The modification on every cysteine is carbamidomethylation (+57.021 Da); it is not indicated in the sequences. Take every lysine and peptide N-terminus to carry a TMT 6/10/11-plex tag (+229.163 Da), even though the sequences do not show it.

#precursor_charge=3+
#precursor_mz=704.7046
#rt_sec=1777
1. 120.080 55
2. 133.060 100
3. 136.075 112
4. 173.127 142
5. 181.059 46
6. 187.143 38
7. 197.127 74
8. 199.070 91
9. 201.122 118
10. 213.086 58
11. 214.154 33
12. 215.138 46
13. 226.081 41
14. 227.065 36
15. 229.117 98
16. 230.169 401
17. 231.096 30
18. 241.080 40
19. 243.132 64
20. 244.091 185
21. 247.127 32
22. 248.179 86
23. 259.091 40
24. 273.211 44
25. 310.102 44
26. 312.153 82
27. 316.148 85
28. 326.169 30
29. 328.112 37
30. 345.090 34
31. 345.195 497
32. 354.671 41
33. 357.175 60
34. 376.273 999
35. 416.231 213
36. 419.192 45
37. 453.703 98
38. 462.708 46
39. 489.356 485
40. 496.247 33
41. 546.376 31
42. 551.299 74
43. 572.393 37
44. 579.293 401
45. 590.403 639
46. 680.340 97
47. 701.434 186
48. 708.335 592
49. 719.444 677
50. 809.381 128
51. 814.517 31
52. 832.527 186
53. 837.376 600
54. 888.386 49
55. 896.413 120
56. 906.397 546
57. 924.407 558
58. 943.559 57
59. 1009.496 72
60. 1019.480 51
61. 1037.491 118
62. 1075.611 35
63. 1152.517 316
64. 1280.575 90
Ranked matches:
  N[Deamidated]AYEESLDQLETLK (99%)
Calculated mass: 2111.1040 Da | Precursor mass error: -5.7 ppm | Cleavages seen: 13 of 13
Peaks accounted for: y1 (376.27) | y2 (489.36) | y3 (590.40) | y4 (719.44) | y5 (832.53) | y7 (1075.61) | b1 (345.20) | b2 (416.23) | b3 (579.29) | b4 (708.34) | b5 (837.38) | b6 (924.41) | b7 (1037.49) | b8 (1152.52) | b9 (1280.58) | y3-H2O (572.39) | y4-H2O (701.43) | y5-H2O (814.52) | y6-NH3 (943.56) | b6-H2O (906.40) | b7-H2O (1019.48) | a3 (551.30) | a4 (680.34) | a5 (809.38) | a6 (896.41) | a7 (1009.50) | int(SL-CO) (173.13) | int(TL-CO) (187.14) | int(TL-H2O) (197.13) | int(SL) (201.12) | int(ET-H2O) (213.09) | int(TL) (215.14) | int(LD) (229.12) | int(ET) (231.10) | int(EE-H2O) (241.08) | int(LE) (243.13) | int(DQ) (244.09) | int(EE) (259.09) | int(SLD) (316.15) | int(LDQ) (357.18) | imm. Y (136.08) | cleaved tag (230.17)

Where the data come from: Proteolytic enzyme: trypsin. MS2 fragmentation method: HCD.